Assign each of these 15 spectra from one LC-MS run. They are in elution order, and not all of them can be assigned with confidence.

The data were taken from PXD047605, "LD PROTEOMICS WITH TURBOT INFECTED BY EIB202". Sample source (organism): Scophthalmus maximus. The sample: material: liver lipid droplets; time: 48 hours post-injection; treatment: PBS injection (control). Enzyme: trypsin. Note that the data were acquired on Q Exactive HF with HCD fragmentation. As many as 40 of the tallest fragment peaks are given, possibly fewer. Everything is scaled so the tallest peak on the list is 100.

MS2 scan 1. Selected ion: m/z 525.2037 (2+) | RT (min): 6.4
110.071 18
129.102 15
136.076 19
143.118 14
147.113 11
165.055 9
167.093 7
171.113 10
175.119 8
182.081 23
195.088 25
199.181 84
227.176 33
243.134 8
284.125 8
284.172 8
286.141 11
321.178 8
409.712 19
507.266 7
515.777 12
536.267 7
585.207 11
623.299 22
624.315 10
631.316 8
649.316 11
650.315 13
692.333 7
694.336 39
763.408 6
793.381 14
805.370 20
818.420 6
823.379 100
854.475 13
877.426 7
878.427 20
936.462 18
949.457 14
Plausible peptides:
1. GHC[Carbamidomethyl]ETPGEY (confidence 60%)
Peaks accounted for:
182.08: y1
195.09: b2
585.21: b5
167.09: a2
110.07: imm H
136.08: imm Y

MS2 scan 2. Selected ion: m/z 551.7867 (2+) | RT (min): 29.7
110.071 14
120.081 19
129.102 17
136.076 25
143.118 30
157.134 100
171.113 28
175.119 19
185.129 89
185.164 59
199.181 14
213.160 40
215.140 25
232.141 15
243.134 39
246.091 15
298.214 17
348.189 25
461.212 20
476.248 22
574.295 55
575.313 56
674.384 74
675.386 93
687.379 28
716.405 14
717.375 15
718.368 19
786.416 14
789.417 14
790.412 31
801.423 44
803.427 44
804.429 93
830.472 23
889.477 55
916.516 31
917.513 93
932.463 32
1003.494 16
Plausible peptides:
1. VAMNILNN[Deamidated]GR (confidence 95%)
2. VAMNILN[Deamidated]NGR (confidence 5%)
The peaks do not settle the modification site.
Cleavages seen: 8 of 9; Stretches of unproven order: N7-N8
Peaks accounted for (first sequence):
175.12: y1
232.14: y2
461.21: y4
574.30: y5
687.38: y6
801.42: y7
932.46: y8
1003.49: y9
171.11: b2
143.12: a2

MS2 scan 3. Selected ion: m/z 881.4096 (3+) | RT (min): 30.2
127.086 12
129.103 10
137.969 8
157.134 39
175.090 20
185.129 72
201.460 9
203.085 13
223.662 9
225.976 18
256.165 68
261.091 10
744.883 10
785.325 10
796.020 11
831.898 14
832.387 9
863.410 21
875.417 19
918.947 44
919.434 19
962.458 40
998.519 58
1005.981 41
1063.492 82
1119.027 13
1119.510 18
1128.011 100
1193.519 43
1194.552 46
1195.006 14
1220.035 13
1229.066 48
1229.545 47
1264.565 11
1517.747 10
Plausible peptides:
1. LAAMEDSSSSSSSGSMKPEQLENLR as its M+1 isotope (confidence 99%)
Cleavages seen: 12 of 24; Stretches of unproven order: S13-K17, P18-R25
Peaks accounted for:
998.52: y8
744.88: y13 2+
831.90: y15 2+
875.42: y16 2+
918.95: y17 2+
962.46: y18 2+
1005.98: y19 2+
1063.49: y20 2+
1128.01: y21 2+
1193.52: y22 2+
796.02: y22 3+
1229.07: y23 2+
1264.57: y24 2+
185.13: b2
256.17: b3
1119.51: y21-NH3 2+
1220.04: y23-H2O 2+
157.13: a2
175.09: internal AM-CO
203.09: internal AM
261.09: internal ME

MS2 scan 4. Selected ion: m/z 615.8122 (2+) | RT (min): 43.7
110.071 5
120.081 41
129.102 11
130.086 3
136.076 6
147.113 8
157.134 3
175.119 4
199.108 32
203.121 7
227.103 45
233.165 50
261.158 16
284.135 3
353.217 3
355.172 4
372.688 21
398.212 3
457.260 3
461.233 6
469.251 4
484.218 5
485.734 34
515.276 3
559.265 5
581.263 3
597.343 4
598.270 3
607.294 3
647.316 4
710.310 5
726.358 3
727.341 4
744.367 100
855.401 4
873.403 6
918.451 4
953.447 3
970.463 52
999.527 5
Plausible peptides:
1. LFPEPWAENK (confidence 99%)
Cleavages seen: 8 of 9; Protein's organism: Scophthalmus maximus; Stretches of unproven order: A7-E8
Peaks accounted for:
147.11: y1
461.23: y4
647.32: y5
744.37: y6
372.69: y6 2+
873.40: y7
485.73: y8 2+
559.27: y9 2+
261.16: b2
970.46: b8
129.10: y1-H2O
130.09: y1-NH3
726.36: y6-H2O
727.34: y6-NH3
855.40: y7-H2O
953.45: y8-NH3
469.25: b4-H2O
233.17: a2
607.29: precursor-NH3 2+
199.11: internal PE-CO
227.10: internal PE
484.22: internal EPWA
710.31: internal PEPWAE
120.08: imm F

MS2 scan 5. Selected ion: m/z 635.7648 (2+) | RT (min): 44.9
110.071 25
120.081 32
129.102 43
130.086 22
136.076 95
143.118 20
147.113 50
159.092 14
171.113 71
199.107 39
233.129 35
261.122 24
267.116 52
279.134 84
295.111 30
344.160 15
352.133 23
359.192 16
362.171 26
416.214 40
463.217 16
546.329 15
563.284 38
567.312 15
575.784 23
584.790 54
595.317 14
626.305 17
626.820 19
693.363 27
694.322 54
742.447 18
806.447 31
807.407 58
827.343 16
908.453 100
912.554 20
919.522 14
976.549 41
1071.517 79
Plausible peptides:
1. HNIMDFSM[Oxidation]PY (confidence 20%)
2. GLEM[Oxidation]C[Carbamidomethyl]EANAMK as its M+1 isotope (confidence 10%)
More than one peptide fits the precursor and some of the fragments.
Peaks accounted for (first sequence):
279.13: y2
261.12: y2-H2O
362.17: y3-CH4SO
827.34: b7-H2O
110.07: imm H
120.08: imm F
136.08: imm Y

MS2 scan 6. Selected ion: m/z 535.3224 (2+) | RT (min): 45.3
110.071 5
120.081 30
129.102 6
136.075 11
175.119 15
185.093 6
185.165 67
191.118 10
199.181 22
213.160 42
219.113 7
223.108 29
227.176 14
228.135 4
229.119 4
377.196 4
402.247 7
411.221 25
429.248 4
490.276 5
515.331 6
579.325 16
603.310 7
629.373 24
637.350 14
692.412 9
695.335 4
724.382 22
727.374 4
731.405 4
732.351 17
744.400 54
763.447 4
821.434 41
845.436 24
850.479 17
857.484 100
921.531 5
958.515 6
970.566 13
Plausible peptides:
1. VLLDNLNIR (confidence 99%)
Cleavages seen: 7 of 8; Protein's organism: Scophthalmus maximus; Stretches of unproven order: N7-I8
Peaks accounted for:
175.12: y1
402.25: y3
515.33: y4
629.37: y5
744.40: y6
857.48: y7
429.25: y7 2+
970.57: y8
213.16: b2
727.37: y6-NH3
185.17: a2
199.18: internal LL-CO
227.18: internal LL
228.14: internal NL
229.12: internal LD

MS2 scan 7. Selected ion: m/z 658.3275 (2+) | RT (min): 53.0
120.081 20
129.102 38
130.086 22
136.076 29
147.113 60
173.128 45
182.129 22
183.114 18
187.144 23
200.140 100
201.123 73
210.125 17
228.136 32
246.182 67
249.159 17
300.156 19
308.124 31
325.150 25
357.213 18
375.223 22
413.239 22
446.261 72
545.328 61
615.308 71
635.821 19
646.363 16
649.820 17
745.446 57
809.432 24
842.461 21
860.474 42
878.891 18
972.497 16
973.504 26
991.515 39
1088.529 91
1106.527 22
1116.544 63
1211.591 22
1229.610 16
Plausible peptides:
1. NLD[Dehydrated]MDSIVAEVK (confidence 90%)
Cleavages seen: 9 of 11; Stretches of unproven order: N1-L2, S6-I7
Peaks accounted for:
147.11: y1
246.18: y2
375.22: y3
446.26: y4
545.33: y5
745.45: y7
860.47: y8
991.52: y9
1088.53: y10
228.14: b2
325.15: b3
129.10: y1-H2O
130.09: y1-NH3
357.21: y3-H2O
842.46: y8-H2O
973.50: y9-H2O
210.13: b2-H2O
308.12: b3-NH3
200.14: a2
649.82: precursor-NH3 2+
173.13: internal SI-CO
183.11: internal SI-H2O
201.12: internal SI
300.16: internal VAE
413.24: internal IVAE

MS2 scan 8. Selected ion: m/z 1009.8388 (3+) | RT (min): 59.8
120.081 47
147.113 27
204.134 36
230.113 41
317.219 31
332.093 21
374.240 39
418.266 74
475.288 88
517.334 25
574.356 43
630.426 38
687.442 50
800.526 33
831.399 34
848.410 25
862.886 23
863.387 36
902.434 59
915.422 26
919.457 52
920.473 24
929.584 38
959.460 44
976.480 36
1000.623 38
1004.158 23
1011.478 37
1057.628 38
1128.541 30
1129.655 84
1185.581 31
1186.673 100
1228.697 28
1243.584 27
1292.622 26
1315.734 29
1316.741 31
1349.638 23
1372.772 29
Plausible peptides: unknown

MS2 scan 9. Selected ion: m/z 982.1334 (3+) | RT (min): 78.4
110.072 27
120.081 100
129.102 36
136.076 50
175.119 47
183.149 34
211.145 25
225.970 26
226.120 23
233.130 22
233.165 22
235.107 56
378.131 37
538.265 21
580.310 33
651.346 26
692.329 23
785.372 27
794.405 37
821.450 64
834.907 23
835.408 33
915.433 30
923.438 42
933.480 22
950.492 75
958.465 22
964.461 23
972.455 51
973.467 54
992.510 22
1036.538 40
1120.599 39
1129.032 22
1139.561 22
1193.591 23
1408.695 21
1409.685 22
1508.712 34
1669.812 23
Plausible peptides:
1. GSVLTWSDINYSLN[Deamidated]GDGQLEDVYEIR (confidence 55%)
Peaks accounted for:
175.12: y1
580.31: y4
794.41: y6
923.44: y7
1036.54: y8
1508.71: y13
226.12: b3-H2O
136.08: imm Y

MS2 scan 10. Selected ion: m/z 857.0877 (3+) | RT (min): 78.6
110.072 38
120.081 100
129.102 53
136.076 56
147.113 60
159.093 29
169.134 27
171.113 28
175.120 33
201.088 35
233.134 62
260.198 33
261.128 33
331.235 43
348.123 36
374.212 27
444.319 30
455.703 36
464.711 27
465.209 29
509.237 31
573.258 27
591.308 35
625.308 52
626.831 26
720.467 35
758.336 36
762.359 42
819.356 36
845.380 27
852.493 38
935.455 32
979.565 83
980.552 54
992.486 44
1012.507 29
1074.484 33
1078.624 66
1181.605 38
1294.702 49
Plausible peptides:
1. M[Oxidation]ILDGPDSTQAESEVQMYLLALK as its M+1 isotope (confidence 85%)
2. M[Oxidation]ILDGPDSTQ[Deamidated]AESEVQMYLLALK (confidence 10%)
A deamidated peptide is hard to tell from a heavier isotope of the unmodified one.
Cleavages seen: 13 of 22; Stretches of unproven order: M1-I2, D4-D7, T9-Q10, A11-E12, S13-E14, Q16-M17, Y18-L19
Peaks accounted for (first sequence):
147.11: y1
260.20: y2
331.24: y3
444.32: y4
720.47: y6
979.57: y8
1078.62: y9
1294.70: y11
261.13: b2
374.21: b3
758.34: b7
845.38: b8
1074.48: b10
129.10: y1-H2O
625.31: b6-H2O
233.13: a2
201.09: internal AE
136.08: imm Y

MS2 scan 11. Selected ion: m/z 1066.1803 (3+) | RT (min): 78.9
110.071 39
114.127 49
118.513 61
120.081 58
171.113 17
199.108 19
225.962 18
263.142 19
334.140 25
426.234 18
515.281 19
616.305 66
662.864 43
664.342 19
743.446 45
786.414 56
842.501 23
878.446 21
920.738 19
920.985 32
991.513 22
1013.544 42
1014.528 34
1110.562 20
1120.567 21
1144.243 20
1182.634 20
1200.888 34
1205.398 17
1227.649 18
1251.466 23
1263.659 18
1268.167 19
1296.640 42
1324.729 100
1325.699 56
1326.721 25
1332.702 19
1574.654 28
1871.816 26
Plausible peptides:
1. DAFFLEYYSDHADPSIPTINLGIPNTER as its M+1 isotope (confidence 90%)
Cleavages seen: 6 of 27; Stretches of unproven order: D1-F3, F4-D13, P14-I16, P17-I19, N20-L21, G22-I23, P24-R28
Peaks accounted for:
616.31: y5
786.41: y7
1013.54: y9
1324.73: y12
662.86: y12 2+
334.14: b3
1574.65: b13
1871.82: b16
426.23: internal PTIN
110.07: imm H
120.08: imm F

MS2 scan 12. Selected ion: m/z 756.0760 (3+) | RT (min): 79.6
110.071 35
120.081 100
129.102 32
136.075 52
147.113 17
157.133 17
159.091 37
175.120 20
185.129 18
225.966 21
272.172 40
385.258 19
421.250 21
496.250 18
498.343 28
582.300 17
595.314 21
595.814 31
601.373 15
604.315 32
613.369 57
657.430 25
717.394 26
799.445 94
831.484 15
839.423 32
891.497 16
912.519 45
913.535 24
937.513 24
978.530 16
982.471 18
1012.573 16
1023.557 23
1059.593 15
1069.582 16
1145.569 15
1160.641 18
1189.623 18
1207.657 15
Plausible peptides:
1. LAIIHTAEEQTFLWDLLPR (confidence 99%)
Cleavages seen: 11 of 18; Stretches of unproven order: L1-A2, I3-E9
Peaks accounted for:
175.12: y1
272.17: y2
385.26: y3
498.34: y4
613.37: y5
799.45: y6
912.52: y7
1059.59: y8
1160.64: y9
185.13: b2
978.53: b9
604.32: b11 2+
831.48: b8-H2O
1189.62: b11-H2O
595.31: b11-H2O 2+
595.81: b11-NH3 2+
157.13: a2
110.07: imm H
120.08: imm F
159.09: imm W

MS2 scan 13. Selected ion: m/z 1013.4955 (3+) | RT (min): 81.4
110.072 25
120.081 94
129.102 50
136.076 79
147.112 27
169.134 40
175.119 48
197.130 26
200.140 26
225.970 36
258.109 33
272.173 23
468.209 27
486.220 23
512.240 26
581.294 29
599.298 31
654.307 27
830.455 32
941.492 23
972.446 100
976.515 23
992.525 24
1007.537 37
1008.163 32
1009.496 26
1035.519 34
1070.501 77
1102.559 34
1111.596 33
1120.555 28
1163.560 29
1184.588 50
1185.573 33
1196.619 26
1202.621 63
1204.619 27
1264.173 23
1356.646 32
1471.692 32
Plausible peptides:
1. EQVELISVPVPEFVDGDPADIVHDFDR as its M+1 isotope (confidence 90%)
Cleavages seen: 8 of 26; Stretches of unproven order: E1-Q2, V3-E4, S7-V8, P9-V10, P11-D17, P18-D26
Peaks accounted for:
175.12: y1
1184.59: y10
972.45: y17 2+
1070.50: y19 2+
1163.56: y21 2+
258.11: b2
486.22: b4
599.30: b5
468.21: b4-H2O
581.29: b5-H2O
110.07: imm H
120.08: imm F

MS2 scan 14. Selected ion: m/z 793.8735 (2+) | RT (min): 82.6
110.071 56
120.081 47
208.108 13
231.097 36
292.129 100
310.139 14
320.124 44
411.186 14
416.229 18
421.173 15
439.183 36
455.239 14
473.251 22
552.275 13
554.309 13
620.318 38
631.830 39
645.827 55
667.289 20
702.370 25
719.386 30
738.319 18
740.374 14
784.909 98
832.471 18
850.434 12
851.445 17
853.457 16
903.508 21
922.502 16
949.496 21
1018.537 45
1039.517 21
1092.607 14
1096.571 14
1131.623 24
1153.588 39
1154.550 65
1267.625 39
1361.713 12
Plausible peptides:
1. [Carbamidomethyl]-DFLDC[Carbamidomethyl]YLDELVK (confidence 15%)
2. D[Carbamidomethyl]FLDC[Carbamidomethyl]YLDELVK (confidence 15%)
The peaks do not settle the modification site.
Peaks accounted for (first sequence):
1039.52: y8
1154.55: y9
1267.63: y10
320.12: b2
292.13: a2
120.08: imm F

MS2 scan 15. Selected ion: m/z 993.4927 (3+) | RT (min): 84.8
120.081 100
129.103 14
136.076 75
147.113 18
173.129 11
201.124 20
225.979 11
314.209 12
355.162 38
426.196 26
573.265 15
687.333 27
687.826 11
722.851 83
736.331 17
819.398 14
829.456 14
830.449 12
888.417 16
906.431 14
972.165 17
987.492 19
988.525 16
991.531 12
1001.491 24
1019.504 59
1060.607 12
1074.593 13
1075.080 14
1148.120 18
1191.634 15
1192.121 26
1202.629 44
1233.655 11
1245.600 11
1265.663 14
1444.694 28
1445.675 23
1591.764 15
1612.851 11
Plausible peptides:
1. DGFEM[Oxidation]SFATNHLGPFHLTNLLLDLMK as its M+1 isotope (confidence 60%)
Peaks accounted for:
147.11: y1
1060.61: y9
1074.59: y19 2+
1148.12: y20 2+
1191.63: y21 2+
129.10: y1-H2O
987.49: precursor-NH3 3+
120.08: imm F